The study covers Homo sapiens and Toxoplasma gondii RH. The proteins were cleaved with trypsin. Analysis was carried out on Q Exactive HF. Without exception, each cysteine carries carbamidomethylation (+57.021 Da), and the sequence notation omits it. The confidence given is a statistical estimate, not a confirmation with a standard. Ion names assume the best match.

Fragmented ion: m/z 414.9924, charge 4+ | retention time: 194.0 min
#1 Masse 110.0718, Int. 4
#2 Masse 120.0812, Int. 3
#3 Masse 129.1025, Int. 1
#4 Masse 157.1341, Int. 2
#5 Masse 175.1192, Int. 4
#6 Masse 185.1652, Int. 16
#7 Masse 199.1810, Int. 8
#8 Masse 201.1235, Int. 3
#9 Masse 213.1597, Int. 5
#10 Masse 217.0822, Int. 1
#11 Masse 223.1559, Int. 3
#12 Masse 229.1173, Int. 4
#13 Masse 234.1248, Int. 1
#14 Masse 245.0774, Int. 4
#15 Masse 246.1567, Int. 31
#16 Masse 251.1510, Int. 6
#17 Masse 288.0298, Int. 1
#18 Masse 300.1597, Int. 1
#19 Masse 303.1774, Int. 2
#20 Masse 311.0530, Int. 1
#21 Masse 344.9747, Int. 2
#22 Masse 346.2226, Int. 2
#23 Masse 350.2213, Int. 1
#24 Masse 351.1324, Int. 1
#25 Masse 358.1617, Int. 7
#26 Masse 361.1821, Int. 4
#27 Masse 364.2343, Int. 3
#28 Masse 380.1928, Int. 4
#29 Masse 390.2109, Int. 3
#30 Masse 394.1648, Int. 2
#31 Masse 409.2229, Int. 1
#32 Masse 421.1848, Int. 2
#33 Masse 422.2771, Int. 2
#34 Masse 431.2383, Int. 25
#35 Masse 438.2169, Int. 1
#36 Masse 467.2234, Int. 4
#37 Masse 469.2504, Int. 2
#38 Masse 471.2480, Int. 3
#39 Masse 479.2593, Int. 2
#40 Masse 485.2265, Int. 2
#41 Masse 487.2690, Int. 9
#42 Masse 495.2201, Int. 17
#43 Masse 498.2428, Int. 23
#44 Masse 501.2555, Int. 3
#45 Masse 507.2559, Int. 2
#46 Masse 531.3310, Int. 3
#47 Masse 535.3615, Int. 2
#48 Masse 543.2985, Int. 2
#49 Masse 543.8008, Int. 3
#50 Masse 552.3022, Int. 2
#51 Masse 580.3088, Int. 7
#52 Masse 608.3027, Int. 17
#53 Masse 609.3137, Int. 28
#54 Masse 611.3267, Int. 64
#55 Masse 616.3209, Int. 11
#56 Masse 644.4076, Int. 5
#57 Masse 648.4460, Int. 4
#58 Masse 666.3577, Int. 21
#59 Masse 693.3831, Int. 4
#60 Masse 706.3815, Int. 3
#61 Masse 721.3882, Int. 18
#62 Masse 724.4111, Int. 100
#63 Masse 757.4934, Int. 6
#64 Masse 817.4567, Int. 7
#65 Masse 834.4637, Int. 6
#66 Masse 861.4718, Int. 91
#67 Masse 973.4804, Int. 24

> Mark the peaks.
110.0718: Imm-H, 175.1192: y1, 185.1652: a2, 201.1235: internal ID-CO, 213.1597: b2, 217.0822: internal DE-CO, 223.1559: internal IH-CO, 229.1173: internal ID, 245.0774: internal DE, 246.1567: y2, 251.1510: internal IH, 358.1617: internal IDE, 361.1821: y3, 364.2343: internal IHL, 380.1928: internal EIH, 431.2383: y7 2+, 471.2480: internal IIDE, 479.2593: internal LLHD, 495.2201: internal DEIH, 498.2428: y4, 543.2985: y9-H2O 2+, 552.3022: y9 2+, 611.3267: y5, 666.3577: y11 2+, 724.4111: y6, 861.4718: y7

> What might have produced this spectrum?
{"LVIIDEIHLLHDAR": "99%"}

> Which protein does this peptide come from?
Putative activating signal cointegrator 1 complex subunit 3 family 1 ASCC3L1 (BN1205_063760, A0A125YK31, Toxoplasma gondii), residues 665 to 678.